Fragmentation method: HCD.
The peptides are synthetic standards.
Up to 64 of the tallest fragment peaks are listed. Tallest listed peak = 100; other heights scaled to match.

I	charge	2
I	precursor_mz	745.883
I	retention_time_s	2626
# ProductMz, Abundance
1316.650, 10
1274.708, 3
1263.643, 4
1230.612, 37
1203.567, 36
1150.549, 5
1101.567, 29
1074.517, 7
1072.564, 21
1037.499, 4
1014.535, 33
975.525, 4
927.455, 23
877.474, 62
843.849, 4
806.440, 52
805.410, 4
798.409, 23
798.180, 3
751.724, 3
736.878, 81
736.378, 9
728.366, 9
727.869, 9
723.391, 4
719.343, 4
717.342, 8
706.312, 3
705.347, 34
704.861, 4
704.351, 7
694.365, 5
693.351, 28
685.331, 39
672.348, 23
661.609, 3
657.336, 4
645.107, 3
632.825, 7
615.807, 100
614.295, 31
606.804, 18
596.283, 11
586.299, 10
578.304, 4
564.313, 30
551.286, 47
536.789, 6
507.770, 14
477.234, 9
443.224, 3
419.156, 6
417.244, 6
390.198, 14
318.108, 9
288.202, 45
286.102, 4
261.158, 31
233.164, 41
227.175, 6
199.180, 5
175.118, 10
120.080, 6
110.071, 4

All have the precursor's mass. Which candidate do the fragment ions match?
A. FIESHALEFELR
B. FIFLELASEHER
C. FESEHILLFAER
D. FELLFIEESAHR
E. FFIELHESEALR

Final answer: A, FIESHALEFELR. Ion types: b and y; matched: 24 for A, 6 for B, 4 for C, 6 for D and 6 for E.

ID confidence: 99%
Ion assignments:
ion	m/z
H immonium	110.071
F immonium	120.080
y1	175.118
a2	233.164
b2	261.158
y2	288.202
b3	390.198
y3	417.244
b4	477.234
y8++	507.770
y9++	551.286
y4	564.313
a5	586.299
b5-H2O	596.283
y10-H2O++	606.804
b5	614.295
y10++	615.807
a6	657.336
y11++	672.348
b6	685.331
y5	693.351
precursor-H2O++	736.878
b7	798.409
y6	806.440
y7	877.474
b8	927.455
y8	1014.535
b9	1074.517
y9	1101.567
b10	1203.567
y10	1230.612
b11	1316.650